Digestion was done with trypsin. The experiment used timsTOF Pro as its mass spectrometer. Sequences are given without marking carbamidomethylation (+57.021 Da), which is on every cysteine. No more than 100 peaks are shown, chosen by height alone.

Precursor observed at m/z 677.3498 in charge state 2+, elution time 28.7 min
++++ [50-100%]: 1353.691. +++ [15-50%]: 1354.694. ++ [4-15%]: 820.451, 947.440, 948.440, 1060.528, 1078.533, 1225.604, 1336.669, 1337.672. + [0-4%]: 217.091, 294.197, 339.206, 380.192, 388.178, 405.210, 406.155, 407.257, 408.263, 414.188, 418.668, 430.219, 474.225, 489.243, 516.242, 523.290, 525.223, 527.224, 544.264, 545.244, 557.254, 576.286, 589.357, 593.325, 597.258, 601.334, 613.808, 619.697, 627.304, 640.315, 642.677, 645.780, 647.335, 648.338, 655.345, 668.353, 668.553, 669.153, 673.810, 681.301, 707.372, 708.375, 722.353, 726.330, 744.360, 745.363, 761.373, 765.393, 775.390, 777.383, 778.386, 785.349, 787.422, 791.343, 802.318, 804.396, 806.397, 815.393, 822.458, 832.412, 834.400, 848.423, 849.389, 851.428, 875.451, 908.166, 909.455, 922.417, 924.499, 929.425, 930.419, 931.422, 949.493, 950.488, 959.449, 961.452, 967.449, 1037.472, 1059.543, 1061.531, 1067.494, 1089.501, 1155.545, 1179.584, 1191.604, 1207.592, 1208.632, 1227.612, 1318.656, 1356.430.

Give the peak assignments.
y5 at 593.325; y6 at 707.372; y7 at 820.451; y8 at 949.493; y9 at 1078.533; y10 at 1225.604; b3 at 405.210; b5 at 647.335; b6 at 761.373; b7 at 832.412; b8 at 947.440; b8++ at 474.225; b9 at 1060.528; b10 at 1207.592; b4-H2O at 516.242; b7-NH3 at 815.393; b8-H2O at 929.425; b8-NH3 at 930.419; precursor-H2O++ at 668.353; precursor at 1353.691; int. FEE at 406.155; b5 isotope at 648.338; y6 isotope at 708.375; b8-NH3 isotope at 931.422; b9 isotope at 1061.531; precursor isotope at 1354.694

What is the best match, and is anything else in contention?
KFEELNADLFK
Assignment confidence: 0.99
Could also be: none found